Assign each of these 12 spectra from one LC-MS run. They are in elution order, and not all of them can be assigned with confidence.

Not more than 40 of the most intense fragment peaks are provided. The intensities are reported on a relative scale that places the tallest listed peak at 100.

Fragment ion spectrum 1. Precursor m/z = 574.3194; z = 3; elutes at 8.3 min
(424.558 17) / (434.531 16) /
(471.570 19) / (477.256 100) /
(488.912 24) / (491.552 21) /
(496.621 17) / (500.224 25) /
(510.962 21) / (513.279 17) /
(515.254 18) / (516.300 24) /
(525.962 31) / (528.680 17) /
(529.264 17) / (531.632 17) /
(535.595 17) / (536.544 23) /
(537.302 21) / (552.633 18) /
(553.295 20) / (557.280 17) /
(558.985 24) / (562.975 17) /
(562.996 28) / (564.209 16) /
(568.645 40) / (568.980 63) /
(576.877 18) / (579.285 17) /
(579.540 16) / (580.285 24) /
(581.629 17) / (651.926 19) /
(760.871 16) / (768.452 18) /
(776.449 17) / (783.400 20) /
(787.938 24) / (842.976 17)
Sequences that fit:
#1 NQKRGLAPQNKPELQ (0.60)
Peaks accounted for:
477.26,y8^2
768.45,b7
787.94,b14^2
568.65,precursor-NH3^3
568.98,precursor-NH3^3 isotope

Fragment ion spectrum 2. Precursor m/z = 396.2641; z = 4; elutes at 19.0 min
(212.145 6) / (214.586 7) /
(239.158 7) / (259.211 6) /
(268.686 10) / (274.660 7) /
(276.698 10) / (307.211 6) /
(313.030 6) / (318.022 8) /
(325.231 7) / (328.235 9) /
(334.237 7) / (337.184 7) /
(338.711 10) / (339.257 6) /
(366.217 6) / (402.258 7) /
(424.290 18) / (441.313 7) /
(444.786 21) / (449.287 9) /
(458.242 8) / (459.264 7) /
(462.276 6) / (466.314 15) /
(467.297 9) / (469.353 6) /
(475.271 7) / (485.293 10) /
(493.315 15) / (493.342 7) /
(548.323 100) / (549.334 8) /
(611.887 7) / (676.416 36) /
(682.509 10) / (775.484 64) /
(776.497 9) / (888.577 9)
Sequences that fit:
#1 KVKQLPLVKPYLR (0.90)
Chemical formula: C76H132N20O16; Bond coverage: 5 of 12; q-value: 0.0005
Peaks accounted for:
548.32,y4
274.66,y4^2
676.42,y5
338.71,y5^2
775.48,y6
888.58,y7
444.79,y7^2
493.32,y8^2
466.31,b4-H2O
467.30,b4-NH3

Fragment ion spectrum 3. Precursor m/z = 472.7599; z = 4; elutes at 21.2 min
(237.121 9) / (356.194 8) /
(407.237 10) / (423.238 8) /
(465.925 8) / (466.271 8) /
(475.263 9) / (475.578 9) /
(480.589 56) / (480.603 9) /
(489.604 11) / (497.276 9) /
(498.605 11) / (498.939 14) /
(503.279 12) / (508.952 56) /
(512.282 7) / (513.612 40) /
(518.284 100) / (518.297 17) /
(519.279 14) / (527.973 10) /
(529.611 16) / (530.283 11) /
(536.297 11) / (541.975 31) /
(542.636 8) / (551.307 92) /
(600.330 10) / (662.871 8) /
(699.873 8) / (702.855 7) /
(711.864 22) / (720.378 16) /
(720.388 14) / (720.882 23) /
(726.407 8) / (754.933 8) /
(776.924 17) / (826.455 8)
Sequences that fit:
#1 [+42.0106]-ARPRPREYKAGDLVFA (0.90)
Chemical formula: C85H134N26O23; Bond coverage: 6 of 15; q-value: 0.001
Peaks accounted for:
237.12,y2
423.24,b10^3
662.87,b11^2
720.38,b12^2
480.59,b12^3
776.92,b13^2
518.28,b13^3
826.46,b14^2
551.31,b14^3
600.33,b15^3
711.86,b12-NH3^2
720.88,b12^2 isotope

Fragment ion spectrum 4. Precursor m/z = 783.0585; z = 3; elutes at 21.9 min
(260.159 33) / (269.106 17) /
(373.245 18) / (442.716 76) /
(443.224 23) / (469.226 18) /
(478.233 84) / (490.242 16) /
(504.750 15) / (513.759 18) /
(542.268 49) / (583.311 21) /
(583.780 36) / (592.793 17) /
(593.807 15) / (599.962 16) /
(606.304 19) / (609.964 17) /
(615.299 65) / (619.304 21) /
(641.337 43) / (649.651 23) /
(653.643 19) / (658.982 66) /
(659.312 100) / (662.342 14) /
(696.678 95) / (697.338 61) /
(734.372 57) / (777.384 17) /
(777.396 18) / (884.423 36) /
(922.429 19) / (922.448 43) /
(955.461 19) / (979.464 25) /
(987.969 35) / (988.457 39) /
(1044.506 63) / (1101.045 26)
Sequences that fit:
#1 AQRADVGGEAAGTAINHSHMLLQ (0.99)
Chemical formula: C97H159N33O33S; Bond coverage: 11 of 22; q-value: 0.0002
Peaks accounted for:
260.16,y2
373.25,y3
979.46,y8
490.24,y8^2
542.27,b5
641.34,b6
884.42,b9
442.72,b9^2
955.46,b10
478.23,b10^2
513.76,b11^2
592.79,b13^2
922.45,b19^2
987.97,b20^2
1044.51,b21^2
1101.05,b22^2
469.23,b10-H2O^2
504.75,b11-H2O^2
583.78,b13-H2O^2
619.30,b14-H2O^2
777.38,precursor-NH3^3
269.11,HM internal

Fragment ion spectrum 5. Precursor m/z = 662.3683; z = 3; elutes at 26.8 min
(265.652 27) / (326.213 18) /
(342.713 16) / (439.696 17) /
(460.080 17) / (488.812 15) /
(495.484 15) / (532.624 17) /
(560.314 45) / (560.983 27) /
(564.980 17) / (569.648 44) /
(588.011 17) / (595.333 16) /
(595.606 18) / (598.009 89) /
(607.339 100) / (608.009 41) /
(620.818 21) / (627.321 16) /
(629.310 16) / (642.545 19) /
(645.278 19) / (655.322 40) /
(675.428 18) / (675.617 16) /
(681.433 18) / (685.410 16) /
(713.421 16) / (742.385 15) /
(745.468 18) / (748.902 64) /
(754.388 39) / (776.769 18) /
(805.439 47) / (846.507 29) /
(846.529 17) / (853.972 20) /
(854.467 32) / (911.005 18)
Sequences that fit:
#1 RFTSYVQEKTAGKPILF (0.90)
Chemical formula: C93H145N23O25; Bond coverage: 6 of 16; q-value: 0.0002
Peaks accounted for:
745.47,y7
846.51,y8
655.32,b5
754.39,b6
620.82,b10^2
748.90,b13^2
853.97,b15^2
607.34,y11-H2O^2
854.47,b15^2 isotope

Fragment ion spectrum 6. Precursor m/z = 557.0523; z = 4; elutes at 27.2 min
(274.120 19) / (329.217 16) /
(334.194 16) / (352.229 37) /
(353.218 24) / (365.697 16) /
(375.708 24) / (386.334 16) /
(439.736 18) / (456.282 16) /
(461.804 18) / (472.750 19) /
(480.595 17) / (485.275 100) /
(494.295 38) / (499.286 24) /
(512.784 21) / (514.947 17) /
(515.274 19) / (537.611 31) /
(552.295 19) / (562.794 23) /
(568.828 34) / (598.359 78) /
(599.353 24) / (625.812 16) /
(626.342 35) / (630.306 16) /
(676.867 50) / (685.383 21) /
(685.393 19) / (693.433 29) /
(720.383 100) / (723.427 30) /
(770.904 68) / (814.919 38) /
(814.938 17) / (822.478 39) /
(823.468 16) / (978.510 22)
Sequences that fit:
#1 AAKVDLSTSTDWKEAKSFLK (0.99)
Chemical formula: C100H161N25O32; Bond coverage: 10 of 19; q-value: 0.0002
Peaks accounted for:
494.30,y4
693.43,y6
822.48,y7
568.83,y9^2
626.34,y10^2
676.87,y11^2
720.38,y12^2
480.60,y12^3
770.90,y13^2
485.28,b5
598.36,b6
685.38,b7
352.23,b4-H2O
353.22,b4-NH3
334.19,b7-H2O^2
456.28,KVDL internal

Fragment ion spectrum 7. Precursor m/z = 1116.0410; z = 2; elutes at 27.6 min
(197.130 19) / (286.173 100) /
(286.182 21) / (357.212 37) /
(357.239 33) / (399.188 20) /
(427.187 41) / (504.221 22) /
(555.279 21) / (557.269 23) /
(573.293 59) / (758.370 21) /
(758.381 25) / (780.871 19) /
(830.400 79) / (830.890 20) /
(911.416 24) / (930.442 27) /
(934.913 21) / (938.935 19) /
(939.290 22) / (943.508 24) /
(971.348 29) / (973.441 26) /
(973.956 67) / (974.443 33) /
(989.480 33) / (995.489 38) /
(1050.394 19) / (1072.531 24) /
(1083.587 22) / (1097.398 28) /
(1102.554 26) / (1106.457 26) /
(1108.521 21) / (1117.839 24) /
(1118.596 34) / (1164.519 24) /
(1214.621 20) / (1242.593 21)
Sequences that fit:
#1 [+42.0106]-ATDNSKVADGQISTEVSEAPVA (0.75)
#2 ATDNSK[+42.0106]VADGQISTEVSEAPVA (0.15)
The peaks do not settle the modification site.
Peaks accounted for, assuming the first:
286.17,y3
357.21,y4
573.29,y6
989.48,y10
1102.55,y11
758.37,b7
1242.59,b12
973.44,b19^2
555.28,y6-H2O

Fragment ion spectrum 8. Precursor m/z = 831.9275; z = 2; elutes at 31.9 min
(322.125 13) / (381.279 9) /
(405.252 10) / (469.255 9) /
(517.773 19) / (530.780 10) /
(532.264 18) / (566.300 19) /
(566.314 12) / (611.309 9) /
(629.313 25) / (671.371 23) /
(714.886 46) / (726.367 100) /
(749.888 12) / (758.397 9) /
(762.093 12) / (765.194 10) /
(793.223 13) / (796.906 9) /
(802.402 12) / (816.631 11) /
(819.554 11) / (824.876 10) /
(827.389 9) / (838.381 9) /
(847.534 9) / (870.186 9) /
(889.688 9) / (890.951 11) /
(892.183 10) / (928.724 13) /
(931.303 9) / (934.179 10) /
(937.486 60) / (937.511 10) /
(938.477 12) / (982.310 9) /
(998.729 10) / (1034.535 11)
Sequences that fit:
#1 APPGRPDVFPPPLSSE (0.90)
Chemical formula: C76H115N19O23; Bond coverage: 6 of 15; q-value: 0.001
Peaks accounted for:
322.13,y3
532.26,y5
629.31,y6
726.37,y7
937.49,b9
469.26,b9^2
1034.54,b10
517.77,b10^2
566.30,b11^2
671.37,b13^2
714.89,b14^2
758.40,b15^2
611.31,y6-H2O
749.89,b15-NH3^2
405.25,PPPL internal

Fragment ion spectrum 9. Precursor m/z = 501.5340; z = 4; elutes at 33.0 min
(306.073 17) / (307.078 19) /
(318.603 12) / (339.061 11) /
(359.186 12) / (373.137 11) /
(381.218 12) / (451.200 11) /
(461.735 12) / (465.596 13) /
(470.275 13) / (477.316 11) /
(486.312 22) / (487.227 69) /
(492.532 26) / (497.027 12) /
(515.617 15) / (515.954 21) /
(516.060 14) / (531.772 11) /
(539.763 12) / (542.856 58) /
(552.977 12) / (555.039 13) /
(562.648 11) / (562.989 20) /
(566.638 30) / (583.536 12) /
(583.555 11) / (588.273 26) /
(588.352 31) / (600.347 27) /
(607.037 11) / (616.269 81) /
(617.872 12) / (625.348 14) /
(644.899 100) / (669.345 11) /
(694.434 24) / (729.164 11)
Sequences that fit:
#1 SRGGEEVLNRAFKKLLW (0.90)
Chemical formula: C91H147N27O24; Bond coverage: 6 of 16; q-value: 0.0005
Peaks accounted for:
588.35,y9^2
644.90,y10^2
694.43,y11^2
487.23,b5
616.27,b6
562.65,b15^3
600.35,b16^3
588.27,a6
497.03,precursor-H2O^4
373.14,GGEE internal

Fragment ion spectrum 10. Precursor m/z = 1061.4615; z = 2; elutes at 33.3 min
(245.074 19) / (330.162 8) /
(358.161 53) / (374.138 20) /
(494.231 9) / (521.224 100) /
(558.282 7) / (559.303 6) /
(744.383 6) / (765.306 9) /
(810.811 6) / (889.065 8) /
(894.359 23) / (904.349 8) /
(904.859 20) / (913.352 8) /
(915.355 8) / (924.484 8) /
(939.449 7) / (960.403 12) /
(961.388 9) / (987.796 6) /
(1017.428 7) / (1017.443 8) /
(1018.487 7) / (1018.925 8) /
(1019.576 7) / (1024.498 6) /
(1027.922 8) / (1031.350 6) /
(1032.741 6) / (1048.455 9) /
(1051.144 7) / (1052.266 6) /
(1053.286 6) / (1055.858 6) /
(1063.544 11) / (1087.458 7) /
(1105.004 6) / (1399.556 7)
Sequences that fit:
#1 DELYPM[+15.9949]EPEEEANGGEILA (0.90)
Chemical formula: C90H136N20O37S; Bond coverage: 7 of 18; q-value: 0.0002
Peaks accounted for:
559.30,y6
744.38,y8
245.07,b2
358.16,b3
521.22,b4
765.31,b6
894.36,b7
330.16,a3
374.14,PM[+15.9949]E internal

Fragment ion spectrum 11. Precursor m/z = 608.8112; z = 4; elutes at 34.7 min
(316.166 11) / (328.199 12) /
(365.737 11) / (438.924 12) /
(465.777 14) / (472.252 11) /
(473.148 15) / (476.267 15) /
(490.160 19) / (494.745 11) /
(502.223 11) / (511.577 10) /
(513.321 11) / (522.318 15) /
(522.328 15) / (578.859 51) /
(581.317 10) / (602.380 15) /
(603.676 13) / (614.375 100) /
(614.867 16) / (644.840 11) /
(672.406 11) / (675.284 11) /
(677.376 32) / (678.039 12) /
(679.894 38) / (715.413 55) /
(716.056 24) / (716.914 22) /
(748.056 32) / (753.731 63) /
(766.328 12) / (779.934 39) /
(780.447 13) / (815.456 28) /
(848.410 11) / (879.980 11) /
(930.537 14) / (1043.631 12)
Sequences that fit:
#1 [+42.0106]-MDNSGKQAEAMALLAEAERKVK (0.99)
Chemical formula: C101H174N30O35S2; Bond coverage: 13 of 21; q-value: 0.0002
Peaks accounted for:
365.74,y6^2
930.54,y8
465.78,y8^2
1043.63,y9
522.32,y9^2
578.86,y10^2
614.38,y11^2
679.89,y12^2
715.41,y13^2
779.93,y14^2
815.46,y15^2
677.38,y19^3
753.73,y21^3
490.16,b4
675.28,b6
328.20,KQA internal

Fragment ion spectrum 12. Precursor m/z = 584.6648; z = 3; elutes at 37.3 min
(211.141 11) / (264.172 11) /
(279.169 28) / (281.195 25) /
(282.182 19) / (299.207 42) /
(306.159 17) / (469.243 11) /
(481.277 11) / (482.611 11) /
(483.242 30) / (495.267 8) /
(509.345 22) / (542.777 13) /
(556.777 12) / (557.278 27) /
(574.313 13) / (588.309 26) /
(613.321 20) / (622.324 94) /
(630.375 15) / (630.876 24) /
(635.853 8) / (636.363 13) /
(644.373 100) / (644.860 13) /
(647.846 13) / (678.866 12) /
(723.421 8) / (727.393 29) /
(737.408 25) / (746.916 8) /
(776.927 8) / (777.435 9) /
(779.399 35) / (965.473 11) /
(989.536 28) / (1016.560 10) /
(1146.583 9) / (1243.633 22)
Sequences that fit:
#1 KAVPLPMTVRGHWFL (0.99)
Chemical formula: C84H130N22O17S; Bond coverage: 7 of 14; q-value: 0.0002
Peaks accounted for:
279.17,y2
1146.58,y9
1243.63,y10
622.32,y10^2
678.87,y11^2
727.39,y12^2
776.93,y13^2
299.21,b3
509.35,b5
644.37,b12^2
737.41,b13^2
613.32,y10-H2O^2
281.20,b3-H2O
282.18,b3-NH3
635.85,b12-NH3^2
777.44,y13^2 isotope

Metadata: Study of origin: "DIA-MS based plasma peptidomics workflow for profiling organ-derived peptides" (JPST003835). This one is from Mus musculus. Conditions of this sample: material: cerebellum; extract: endogenous peptide extract. There was no protease digestion in this experiment. Spectra from timsTOF HT.